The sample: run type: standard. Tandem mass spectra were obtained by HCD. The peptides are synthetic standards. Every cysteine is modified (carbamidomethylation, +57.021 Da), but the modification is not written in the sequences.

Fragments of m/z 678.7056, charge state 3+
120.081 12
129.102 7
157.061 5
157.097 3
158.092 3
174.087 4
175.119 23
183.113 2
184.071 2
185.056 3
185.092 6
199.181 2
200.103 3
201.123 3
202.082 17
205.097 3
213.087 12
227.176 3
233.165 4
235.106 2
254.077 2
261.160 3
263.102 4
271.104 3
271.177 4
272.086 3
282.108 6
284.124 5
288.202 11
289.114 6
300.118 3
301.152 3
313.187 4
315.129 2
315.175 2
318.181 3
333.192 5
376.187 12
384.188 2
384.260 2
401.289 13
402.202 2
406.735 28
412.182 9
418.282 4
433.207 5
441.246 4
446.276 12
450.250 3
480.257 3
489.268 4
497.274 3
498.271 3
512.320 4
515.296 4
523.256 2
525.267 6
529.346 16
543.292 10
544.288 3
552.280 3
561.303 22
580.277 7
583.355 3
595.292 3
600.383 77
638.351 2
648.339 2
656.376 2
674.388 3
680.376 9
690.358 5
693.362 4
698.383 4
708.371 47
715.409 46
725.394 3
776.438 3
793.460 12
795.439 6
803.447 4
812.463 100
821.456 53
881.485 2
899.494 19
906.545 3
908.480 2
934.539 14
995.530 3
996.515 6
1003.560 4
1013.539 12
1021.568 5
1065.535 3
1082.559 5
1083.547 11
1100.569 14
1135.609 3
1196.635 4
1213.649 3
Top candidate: KGFLDFILSNSPDAQLLR, probability 99%
Mods: none; Precursor error: +0.2 ppm; Observed mass: 2033.095 Da
Peaks accounted for:
175.119	y1
288.202	y2
401.289	y3
529.346	y4
600.383	y5
715.409	y6
812.463	y7
406.735	y7++
899.494	y8
450.250	y8++
1013.539	y9
1100.569	y10
1213.649	y11
333.192	b3
446.276	b4
561.303	b5
708.371	b6
821.456	b7
934.539	b8
1021.568	b9
1135.609	b10
158.092	y1-NH3
271.177	y2-NH3
384.260	y3-NH3
512.320	y4-NH3
583.355	y5-NH3
698.383	y6-NH3
795.439	y7-NH3
881.485	y8-H2O
441.246	y8-H2O++
995.530	y9-H2O
996.515	y9-NH3
498.271	y9-H2O++
1082.559	y10-H2O
1083.547	y10-NH3
1196.635	y11-NH3
543.292	b5-H2O
690.358	b6-H2O
803.447	b7-H2O
1003.560	b9-H2O
418.282	a4
680.376	a6
793.460	a7
906.545	a8
157.097	SP-CO internal
174.087	SN-CO internal
183.113	LS-H2O internal
184.071	SN-H2O internal
185.092	SP internal
199.181	IL-CO internal
200.103	AQ internal
201.123	LS internal
202.082	SN internal
205.097	GF internal
213.087	PD internal
227.176	IL internal
233.165	FL-CO internal
235.106	DF-CO internal
261.160	FL internal
263.102	DF internal
271.104	SNS-H2O internal
282.108	SPD-H2O internal
284.124	PDA internal
289.114	SNS internal
300.118	SPD internal
313.187	AQL internal
315.129	DAQ internal
318.181	GFL internal
376.187	FLD internal
412.182	PDAQ internal
433.207	GFLD internal
489.268	LDFI internal
523.256	FLDF internal
525.267	PDAQL internal
638.351	PDAQLL internal
120.081	immonium F